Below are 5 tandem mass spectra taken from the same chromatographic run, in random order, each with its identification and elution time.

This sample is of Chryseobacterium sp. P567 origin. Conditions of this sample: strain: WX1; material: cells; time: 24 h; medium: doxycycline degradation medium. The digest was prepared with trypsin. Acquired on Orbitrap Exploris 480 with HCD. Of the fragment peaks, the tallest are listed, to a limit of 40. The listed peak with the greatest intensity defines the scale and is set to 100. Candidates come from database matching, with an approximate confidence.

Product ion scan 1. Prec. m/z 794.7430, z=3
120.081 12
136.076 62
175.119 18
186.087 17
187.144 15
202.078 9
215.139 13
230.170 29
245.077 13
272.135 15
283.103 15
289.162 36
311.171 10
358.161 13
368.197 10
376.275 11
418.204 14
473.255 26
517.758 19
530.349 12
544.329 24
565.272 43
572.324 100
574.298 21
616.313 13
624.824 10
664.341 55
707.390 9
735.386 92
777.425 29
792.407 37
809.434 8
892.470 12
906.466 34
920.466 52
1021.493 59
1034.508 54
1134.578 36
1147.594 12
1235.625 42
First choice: [TMT6plex]-ENVYGQNLTLDEIVFENR, probability 99%
Fragment assignments:
175.119,y1
289.162,y2
418.204,y3
565.272,y4
664.341,y5
777.425,y6
906.466,y7
1021.493,y8
1134.578,y9
1235.625,y10
473.255,b2
572.324,b3
735.386,b4
792.407,b5
920.466,b6
1034.508,b7
1147.594,b8
272.135,y2-NH3
544.329,a3
707.390,a4
892.470,a6
186.087,internal GQ
187.144,internal LT-CO
215.139,internal LT
245.077,internal DE
358.161,internal LDE
120.081,immonium F
136.076,immonium Y
230.170,cleaved tag
Retention time: 40.5 min

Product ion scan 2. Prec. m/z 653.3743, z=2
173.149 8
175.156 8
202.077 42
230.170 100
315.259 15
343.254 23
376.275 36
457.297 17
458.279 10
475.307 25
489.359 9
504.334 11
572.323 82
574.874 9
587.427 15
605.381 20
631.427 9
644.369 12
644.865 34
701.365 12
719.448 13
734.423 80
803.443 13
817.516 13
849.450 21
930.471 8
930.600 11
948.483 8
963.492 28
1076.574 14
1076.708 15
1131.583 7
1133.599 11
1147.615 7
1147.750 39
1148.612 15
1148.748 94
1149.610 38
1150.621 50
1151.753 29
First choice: [TMT6plex]-LNN[Deamidated]ETQK[TMT6plex], probability 99%
Fragment assignments:
376.275,y1
504.334,y2
605.381,y3
734.423,y4
849.450,y5
963.492,y6
343.254,b1
457.297,b2
572.323,b3
701.365,b4
930.471,b6
315.259,a1
644.369,parent-H2O++
644.865,parent-NH3++
230.170,cleaved tag
Retention time: 17.7 min

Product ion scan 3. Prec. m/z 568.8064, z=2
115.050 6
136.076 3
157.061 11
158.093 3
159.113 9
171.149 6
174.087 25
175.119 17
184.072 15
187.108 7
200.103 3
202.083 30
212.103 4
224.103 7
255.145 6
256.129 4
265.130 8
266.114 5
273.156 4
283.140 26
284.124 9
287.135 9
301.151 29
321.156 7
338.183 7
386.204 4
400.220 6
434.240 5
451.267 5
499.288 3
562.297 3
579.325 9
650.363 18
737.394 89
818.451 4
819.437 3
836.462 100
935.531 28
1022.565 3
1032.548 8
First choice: NSVVSAQLYR, probability 99%
Fragment assignments:
175.119,y1
338.183,y2
451.267,y3
579.325,y4
650.363,y5
737.394,y6
836.462,y7
935.531,y8
1022.565,y9
202.083,b2
301.151,b3
400.220,b4
158.093,y1-NH3
321.156,y2-NH3
434.240,y3-NH3
562.297,y4-NH3
818.451,y7-H2O
819.437,y7-NH3
184.072,b2-H2O
283.140,b3-H2O
284.124,b3-NH3
174.087,a2
273.156,a3
159.113,internal SV-CO
187.108,internal SV
200.103,internal AQ
287.135,internal SAQ
386.204,internal VSAQ
136.076,immonium Y
Retention time: 19.0 min

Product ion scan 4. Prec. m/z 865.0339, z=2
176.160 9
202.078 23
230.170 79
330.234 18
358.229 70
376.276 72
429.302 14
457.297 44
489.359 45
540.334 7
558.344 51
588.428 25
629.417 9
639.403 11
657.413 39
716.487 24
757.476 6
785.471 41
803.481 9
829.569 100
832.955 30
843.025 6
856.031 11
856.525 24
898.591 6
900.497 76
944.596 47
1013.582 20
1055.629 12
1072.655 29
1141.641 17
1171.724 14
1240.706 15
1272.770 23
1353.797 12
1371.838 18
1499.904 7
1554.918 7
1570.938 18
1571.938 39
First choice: [TMT6plex]-QVTVQN[Deamidated]LQVLK[TMT6plex], probability 99%
Fragment assignments:
376.276,y1
489.359,y2
588.428,y3
716.487,y4
829.569,y5
944.596,y6
1072.655,y7
1171.724,y8
1272.770,y9
1371.838,y10
358.229,b1
457.297,b2
558.344,b3
657.413,b4
785.471,b5
900.497,b6
1013.582,b7
1141.641,b8
1240.706,b9
1353.797,b10
1055.629,y7-NH3
540.334,b3-H2O
639.403,b4-H2O
330.234,a1
429.302,a2
629.417,a4
757.476,a5
856.031,parent-H2O++
856.525,parent-NH3++
230.170,cleaved tag
Retention time: 35.2 min

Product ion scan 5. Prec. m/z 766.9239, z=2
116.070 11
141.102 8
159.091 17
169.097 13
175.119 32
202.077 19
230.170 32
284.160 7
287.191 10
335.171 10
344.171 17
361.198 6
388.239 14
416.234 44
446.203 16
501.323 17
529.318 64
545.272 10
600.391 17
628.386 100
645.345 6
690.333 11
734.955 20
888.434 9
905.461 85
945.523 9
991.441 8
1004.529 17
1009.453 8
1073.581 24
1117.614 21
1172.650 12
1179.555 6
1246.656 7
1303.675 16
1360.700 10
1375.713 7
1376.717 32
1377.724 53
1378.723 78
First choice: [TMT6plex]-GELVPYGQVWR, probability 99%
Fragment assignments:
175.119,y1
361.198,y2
645.345,y5
905.461,y7
1004.529,y8
1117.614,y9
1246.656,y10
287.191,b1
416.234,b2
529.318,b3
628.386,b4
945.523,b7
1073.581,b8
1172.650,b9
344.171,y2-NH3
888.434,y7-NH3
388.239,a2
501.323,a3
600.391,a4
446.203,internal PYGQ
545.272,internal PYGQV
159.091,immonium W
230.170,cleaved tag
Retention time: 34.3 min